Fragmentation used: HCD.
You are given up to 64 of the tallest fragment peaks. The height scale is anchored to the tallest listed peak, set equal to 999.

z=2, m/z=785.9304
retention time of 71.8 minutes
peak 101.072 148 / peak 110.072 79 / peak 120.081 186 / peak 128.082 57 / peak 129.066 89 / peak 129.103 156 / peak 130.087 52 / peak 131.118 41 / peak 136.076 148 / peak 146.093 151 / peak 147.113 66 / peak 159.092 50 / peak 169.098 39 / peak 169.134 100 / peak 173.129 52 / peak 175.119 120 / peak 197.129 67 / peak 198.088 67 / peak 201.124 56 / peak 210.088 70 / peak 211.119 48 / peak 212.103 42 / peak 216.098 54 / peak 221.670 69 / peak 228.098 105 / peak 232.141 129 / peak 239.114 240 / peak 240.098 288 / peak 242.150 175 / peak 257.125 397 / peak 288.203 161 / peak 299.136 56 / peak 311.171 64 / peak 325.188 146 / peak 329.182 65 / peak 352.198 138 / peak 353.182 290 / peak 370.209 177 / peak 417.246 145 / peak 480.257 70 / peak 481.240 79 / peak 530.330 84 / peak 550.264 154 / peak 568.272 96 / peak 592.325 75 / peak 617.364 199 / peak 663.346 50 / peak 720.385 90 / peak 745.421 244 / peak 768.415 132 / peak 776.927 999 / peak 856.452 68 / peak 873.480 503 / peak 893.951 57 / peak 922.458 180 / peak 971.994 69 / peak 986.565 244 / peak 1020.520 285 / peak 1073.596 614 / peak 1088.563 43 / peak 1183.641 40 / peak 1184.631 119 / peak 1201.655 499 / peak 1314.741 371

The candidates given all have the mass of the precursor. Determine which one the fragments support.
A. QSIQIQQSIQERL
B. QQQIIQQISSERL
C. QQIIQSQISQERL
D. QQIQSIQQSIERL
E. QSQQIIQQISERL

QQIQSIQQSIERL, candidate D. Ion matches (b and y): 7 for A, 6 for B, 10 for C, 13 for D and 8 for E.

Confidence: confident
Matched peaks: a1 at 101.072; internal-SI-CO at 173.129; internal-QS-H2O at 198.088; internal-SI at 201.124; internal-QS at 216.098; b2-H2O at 239.114; b2-NH3 at 240.098; internal-QI at 242.150; b2 at 257.125; y2 at 288.203; internal-IQS-H2O at 311.171; internal-IQS at 329.182; b3-H2O at 352.198; b3-NH3 at 353.182; b3 at 370.209; y3 at 417.246; b4-H2O at 480.257; b4-NH3 at 481.240; y4 at 530.330; b5-NH3 at 568.272; y10-H2O^2 at 592.325; y5 at 617.364; b12^2 at 720.385; y6 at 745.421; parent-H2O^2 at 776.927; y7-NH3 at 856.452; y7 at 873.480; y8 at 986.565; y9 at 1073.596; y10-H2O at 1183.641; y10-NH3 at 1184.631; y10 at 1201.655; y11 at 1314.741